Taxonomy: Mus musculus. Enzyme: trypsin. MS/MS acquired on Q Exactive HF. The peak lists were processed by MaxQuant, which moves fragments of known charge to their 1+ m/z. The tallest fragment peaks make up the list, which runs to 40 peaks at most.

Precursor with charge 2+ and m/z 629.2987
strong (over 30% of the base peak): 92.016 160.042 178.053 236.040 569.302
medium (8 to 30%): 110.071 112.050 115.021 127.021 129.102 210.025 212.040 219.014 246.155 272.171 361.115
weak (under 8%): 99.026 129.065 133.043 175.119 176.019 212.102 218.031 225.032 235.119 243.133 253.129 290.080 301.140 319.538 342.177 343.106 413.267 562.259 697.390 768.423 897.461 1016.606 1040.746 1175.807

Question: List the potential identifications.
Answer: EAC[+57.0215]EAKPPEAR (prob. 99%)

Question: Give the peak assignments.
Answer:
* 133.043 = Imm-C(cam)
* 175.119 = y1+
* 246.155 = y2+
* 343.106 = b3-H2O+
* 361.115 = b3+
* 569.302 = y5+
* 697.390 = y6+
* 768.423 = y7+
* 897.461 = y8+

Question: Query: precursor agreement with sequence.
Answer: The computed m/z is 629.2982; the error is therefore +0.7 ppm.

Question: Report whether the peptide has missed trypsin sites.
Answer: Missed cleavages: none.

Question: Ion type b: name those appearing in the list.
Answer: b3.

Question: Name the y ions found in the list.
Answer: y1, y2, y5, y6, y7 and y8.